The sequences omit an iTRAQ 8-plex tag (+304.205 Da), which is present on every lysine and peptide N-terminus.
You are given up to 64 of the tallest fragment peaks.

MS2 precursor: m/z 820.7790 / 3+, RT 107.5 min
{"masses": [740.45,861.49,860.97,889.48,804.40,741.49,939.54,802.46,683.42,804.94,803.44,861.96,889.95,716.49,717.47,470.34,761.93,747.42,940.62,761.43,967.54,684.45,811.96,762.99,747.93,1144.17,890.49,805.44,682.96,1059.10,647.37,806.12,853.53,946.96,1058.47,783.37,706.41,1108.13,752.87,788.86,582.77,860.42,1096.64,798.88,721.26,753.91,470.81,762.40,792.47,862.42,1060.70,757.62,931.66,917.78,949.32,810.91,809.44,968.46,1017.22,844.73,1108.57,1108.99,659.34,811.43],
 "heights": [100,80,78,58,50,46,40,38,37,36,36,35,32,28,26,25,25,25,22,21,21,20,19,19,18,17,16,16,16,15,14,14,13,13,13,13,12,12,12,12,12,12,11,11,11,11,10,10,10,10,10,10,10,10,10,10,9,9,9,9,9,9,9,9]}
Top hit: GIHVEVPGAEAENLGPLQVAR
Certainty: confident, 99%
Molecular formula: C101[13C]7H178N31[15N]O33
Error: -11.7 ppm
Intensity explained: 45%
Bond coverage: 10 of 20
From protein: Electron transfer flavoprotein subunit beta (Etfb, Q68FU3)
Residues: 86-106
Organism: Rattus norvegicus
Observed mass: 2459.315 Da
Fragment assignments: 470.34 -> b6 2+, 647.37 -> b10 2+, 682.96 -> b11 2+, 683.42 -> y6, 740.45 -> y7, 741.49 -> y7 13C, 747.42 -> b12 2+, 761.43 -> y15 2+, 804.40 -> b13 2+, 810.91 -> y16 2+, 853.53 -> y8, 860.97 -> b14 2+, 889.48 -> b15 2+, 939.54 -> b6, 940.62 -> b6 13C, 967.54 -> y9, 968.46 -> y9 13C, 1058.47 -> b18 2+, 1096.64 -> y10, 1108.13 -> b19 2+

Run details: Organism: Rattus norvegicus. Sample conditions: strain: Sprague Dawley; material: primary neonatal cardiomyocytes; treatment: anti-Flag immunoprecipitation; medium: DMEM/F12 with 10% fetal bovine serum; mixed conditions: 3 Flag-MEF2A transfected and 3 non-transfected control IPs. Protein digestion was performed with trypsin. MS/MS on Orbitrap Fusion, fragmentation by CID. Fragment masses are of low resolution, good to about 0.5 m/z.